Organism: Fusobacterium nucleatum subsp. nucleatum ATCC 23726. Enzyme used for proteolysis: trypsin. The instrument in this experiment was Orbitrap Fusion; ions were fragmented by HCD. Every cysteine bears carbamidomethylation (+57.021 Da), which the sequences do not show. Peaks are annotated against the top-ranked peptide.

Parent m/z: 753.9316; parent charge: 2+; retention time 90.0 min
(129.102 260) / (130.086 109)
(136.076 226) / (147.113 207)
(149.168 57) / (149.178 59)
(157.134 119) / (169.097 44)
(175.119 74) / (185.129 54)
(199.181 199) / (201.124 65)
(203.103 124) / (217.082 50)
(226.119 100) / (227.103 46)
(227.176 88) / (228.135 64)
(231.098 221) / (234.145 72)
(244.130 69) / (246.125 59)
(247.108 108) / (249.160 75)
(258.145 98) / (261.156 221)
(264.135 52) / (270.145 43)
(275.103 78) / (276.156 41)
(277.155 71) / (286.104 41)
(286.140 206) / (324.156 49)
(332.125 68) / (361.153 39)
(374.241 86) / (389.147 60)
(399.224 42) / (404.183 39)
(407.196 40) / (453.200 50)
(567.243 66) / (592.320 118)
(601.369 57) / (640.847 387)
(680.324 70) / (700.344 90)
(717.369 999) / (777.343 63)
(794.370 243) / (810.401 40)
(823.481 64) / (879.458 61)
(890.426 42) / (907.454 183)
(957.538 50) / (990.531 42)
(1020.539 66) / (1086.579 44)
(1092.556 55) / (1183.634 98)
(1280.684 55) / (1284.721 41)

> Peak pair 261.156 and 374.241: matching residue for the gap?
Gap of 113.085 observed, consistent with residue mass 113.084 for leucine or isoleucine (L/I).

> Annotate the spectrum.
y1 +K at 147.113; y2 +N at 261.156; y3 +L at 374.241; y5 +NI at 601.369; y8 +ENL at 957.538; y9 +E at 1086.579; y10 +P at 1183.634; y10 2+ at 592.320; y11 +P at 1280.684; y11 2+ at 640.847; b2 +LL at 227.176; b9 at 1020.539; y1-H2O at 129.102; y1-NH3 at 130.086; y2-NH3 at 244.130; a2 at 199.181; internal PPE at 324.156; internal PPEE at 453.200; internal PPEEN at 567.243; internal PPEENL at 680.324

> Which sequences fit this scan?
1) LLPPEENLNILNK, probability 0.99

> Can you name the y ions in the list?
y1, y2, y3, y5, y8, y9, y10 and y11.

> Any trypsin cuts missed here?
No missed sites.

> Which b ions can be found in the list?
b2 and b9.